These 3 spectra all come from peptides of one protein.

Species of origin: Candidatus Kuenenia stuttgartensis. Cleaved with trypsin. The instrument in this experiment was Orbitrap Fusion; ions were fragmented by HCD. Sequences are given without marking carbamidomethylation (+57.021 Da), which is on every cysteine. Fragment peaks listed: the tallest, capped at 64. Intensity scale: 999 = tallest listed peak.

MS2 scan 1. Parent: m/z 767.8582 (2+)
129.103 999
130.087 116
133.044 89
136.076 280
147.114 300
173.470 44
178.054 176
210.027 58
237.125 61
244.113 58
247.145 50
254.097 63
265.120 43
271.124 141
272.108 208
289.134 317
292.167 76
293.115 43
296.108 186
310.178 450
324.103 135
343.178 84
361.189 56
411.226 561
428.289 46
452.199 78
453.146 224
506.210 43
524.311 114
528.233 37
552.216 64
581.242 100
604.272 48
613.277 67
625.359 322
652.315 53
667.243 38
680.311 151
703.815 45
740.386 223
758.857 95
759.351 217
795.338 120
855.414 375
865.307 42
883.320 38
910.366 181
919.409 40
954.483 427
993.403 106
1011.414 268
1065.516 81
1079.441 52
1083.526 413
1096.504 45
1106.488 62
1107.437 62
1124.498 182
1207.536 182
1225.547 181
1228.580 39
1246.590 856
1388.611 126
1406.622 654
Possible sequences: {"KCYEVDDTITYK": "99%"}
Identified fragments: y1-18 129.103, y1-17 130.087, imm(C(cam)) 133.044, imm(Y) 136.076, y1 147.114, internal-TY-28 237.125, internal-TY 265.120, b2-18 271.124, b2-17 272.108, b2 289.134, y2-18 292.167, internal-YE 293.115, internal-CY-28 296.108, y2 310.178, internal-CY 324.103, y3 411.226, b3 452.199, internal-CYE 453.146, b8^2 506.210, y4 524.311, internal-CYEV 552.216, b4 581.242, b10-18^2 604.272, b10^2 613.277, y5 625.359, a5 652.315, b5 680.311, y11^2 703.815, y6 740.386, parent-18^2 758.857, parent-17^2 759.351, b6 795.338, y7 855.414, b7 910.366, y8 954.483, b8-18 993.403, b8 1011.414, y9-18 1065.516, y9 1083.526, a9 1096.504, b9-18 1106.488, b9 1124.498, b10-18 1207.536, b10 1225.547, y10-18 1228.580, y10 1246.590, b11 1388.611, y11 1406.622

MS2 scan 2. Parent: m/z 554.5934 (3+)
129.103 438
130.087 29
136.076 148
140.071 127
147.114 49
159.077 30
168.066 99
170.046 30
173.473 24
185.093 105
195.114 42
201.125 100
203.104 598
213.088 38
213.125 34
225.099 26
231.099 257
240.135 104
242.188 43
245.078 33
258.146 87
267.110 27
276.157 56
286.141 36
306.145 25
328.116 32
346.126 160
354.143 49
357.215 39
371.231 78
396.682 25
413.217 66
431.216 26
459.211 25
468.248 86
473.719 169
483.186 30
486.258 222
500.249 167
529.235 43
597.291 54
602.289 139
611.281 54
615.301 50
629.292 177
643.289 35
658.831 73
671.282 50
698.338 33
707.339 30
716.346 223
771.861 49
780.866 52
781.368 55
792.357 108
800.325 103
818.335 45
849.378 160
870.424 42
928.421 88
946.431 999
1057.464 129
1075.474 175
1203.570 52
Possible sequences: {"TEDIKEPGYESHEK": "99%"}
Identified fragments: y1-18 129.103, y1-17 130.087, imm(Y) 136.076, y1 147.114, a2 203.104, b2-18 213.088, internal-SH 225.099, b2 231.099, internal-IK 242.188, internal-ED 245.078, y2-18 258.146, internal-HE 267.110, y2 276.157, y5-18^2 306.145, b3-18 328.116, b3 346.126, internal-ESH 354.143, internal-DIK 357.215, internal-IKE 371.231, y6^2 396.682, y3 413.217, a4 431.216, b4 459.211, y8^2 473.719, internal-ESHE 483.186, internal-EDIK 486.258, y4 500.249, y9-18^2 529.235, y10^2 602.289, y5-18 611.281, y5 629.292, y11^2 658.831, internal-PGYESH 671.282, b6-18 698.338, y12-18^2 707.339, b6 716.346, y13-18^2 771.861, y13^2 780.866, y13^2 isotope 781.368, y6 792.357, y7 849.378, b8 870.424, y8-18 928.421, y8 946.431, y9-18 1057.464, y9 1075.474, y10 1203.570

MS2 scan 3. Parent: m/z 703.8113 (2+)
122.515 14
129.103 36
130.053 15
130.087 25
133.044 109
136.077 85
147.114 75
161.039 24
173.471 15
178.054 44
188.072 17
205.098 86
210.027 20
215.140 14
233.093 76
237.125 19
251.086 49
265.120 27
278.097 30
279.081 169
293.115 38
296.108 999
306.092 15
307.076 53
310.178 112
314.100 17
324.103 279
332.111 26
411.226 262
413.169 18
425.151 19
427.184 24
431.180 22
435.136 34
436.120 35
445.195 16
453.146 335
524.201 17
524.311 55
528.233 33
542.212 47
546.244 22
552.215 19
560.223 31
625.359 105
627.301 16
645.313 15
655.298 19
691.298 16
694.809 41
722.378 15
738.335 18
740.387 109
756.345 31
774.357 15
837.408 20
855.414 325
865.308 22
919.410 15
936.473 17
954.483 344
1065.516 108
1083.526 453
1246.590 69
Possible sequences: {"CYEVDDTITYK": "99%"}
Identified fragments: y1-18 129.103, y1-17 130.087, a1 133.044, imm(Y) 136.077, y1 147.114, internal-TI 215.140, internal-TY-28 237.125, internal-TY 265.120, internal-YE 293.115, a2 296.108, b2-18 306.092, y2 310.178, internal-DDT-18 314.100, b2 324.103, internal-DDT 332.111, y3 411.226, a3 425.151, internal-VDDT 431.180, b3-18 435.136, internal-DDTI 445.195, b3 453.146, y4 524.311, b4 552.215, y5 625.359, parent-18^2 694.809, y6-18 722.378, y6 740.387, y7-18 837.408, y7 855.414, b7-18 865.308, y8-18 936.473, y8 954.483, y9-18 1065.516, y9 1083.526, y10 1246.590

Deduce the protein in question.
Lipocalin-like domain-containing protein (KsCSTR_01900, Q1PUW4, Kuenenia stuttgartiensis).

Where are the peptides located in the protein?
KCYEVDDTITYK (101-112), CYEVDDTITYK (102-112), TEDIKEPGYESHEK (152-165).

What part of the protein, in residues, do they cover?
Residues covered: 26; residues in the protein: 188; coverage: 14%.